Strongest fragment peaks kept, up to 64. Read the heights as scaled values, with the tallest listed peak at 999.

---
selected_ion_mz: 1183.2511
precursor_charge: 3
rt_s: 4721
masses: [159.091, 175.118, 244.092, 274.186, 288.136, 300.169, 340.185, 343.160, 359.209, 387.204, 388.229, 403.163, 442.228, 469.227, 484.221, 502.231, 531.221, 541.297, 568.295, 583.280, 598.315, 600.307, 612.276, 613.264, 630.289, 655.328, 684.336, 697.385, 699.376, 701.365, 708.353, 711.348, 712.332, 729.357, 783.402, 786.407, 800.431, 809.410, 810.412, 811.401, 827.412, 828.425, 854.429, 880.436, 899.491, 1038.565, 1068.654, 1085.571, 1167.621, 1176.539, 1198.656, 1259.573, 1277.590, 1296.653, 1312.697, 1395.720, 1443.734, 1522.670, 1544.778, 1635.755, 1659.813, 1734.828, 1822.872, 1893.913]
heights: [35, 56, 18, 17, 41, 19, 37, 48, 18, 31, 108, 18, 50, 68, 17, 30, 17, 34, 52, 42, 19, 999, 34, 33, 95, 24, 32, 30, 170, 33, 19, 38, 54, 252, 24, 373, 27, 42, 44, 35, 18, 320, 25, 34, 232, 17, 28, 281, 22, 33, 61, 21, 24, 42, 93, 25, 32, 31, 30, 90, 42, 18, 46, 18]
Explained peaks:
| m/z | ion |
|---|---|
| 175.118 | y1 |
| 274.186 | y2 |
| 388.229 | y3 |
| 600.307 | y5 |
| 699.376 | y6 |
| 786.407 | y7 |
| 899.491 | y8 |
| 1085.571 | y9 |
| 1198.656 | y10 |
| 1312.697 | y11 |
| 1443.734 | y12 |
| 1544.778 | y13 |
| 1659.813 | y14 |
| 1822.872 | y15 |
| 1893.913 | y16 |
| 288.136 | b3 |
| 387.204 | b4 |
| 502.231 | b5 |
| 630.289 | b6 |
| 729.357 | b7 |
| 828.425 | b8 |
| 1038.565 | b10 |
| 1296.653 | b12 |
| 1395.720 | b13 |
| 583.280 | y5-NH3 |
| 484.221 | b5-H2O |
| 612.276 | b6-H2O |
| 613.264 | b6-NH3 |
| 711.348 | b7-H2O |
| 712.332 | b7-NH3 |
| 810.412 | b8-H2O |
| 811.401 | b8-NH3 |
| 359.209 | a4 |
| 701.365 | a7 |
| 800.431 | a8 |
| 244.092 | int. DQ |
| 300.169 | int. LW |
| 340.185 | int. PLE |
| 343.160 | int. VDQ |
| 403.163 | int. GMVD |
| 442.228 | int. VDQV |
| 469.227 | int. PLEE |
| 568.295 | int. PLEEV |
| 655.328 | int. PLEEVS |
| 159.091 | imm(W) |
Possible peptides: {"VGMVDQVVPLEEVSATAYDTMNLWLSVPDNVR": "secure"}
Modifications: none
Calculated mass: 3546.7375 Da
Precursor neutral mass: 3546.731 Da
Order not shown by the fragments: V1-M3, P9-L10, S14-T16, P28-D29

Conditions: In terms of species, the sample is from Actinia fragacea. Recorded for this sample: material: nematocysts; extract: SDT buffer protein extract, trypsin digest. The digestion used trypsin. For these measurements the instrument was Q Exactive HF.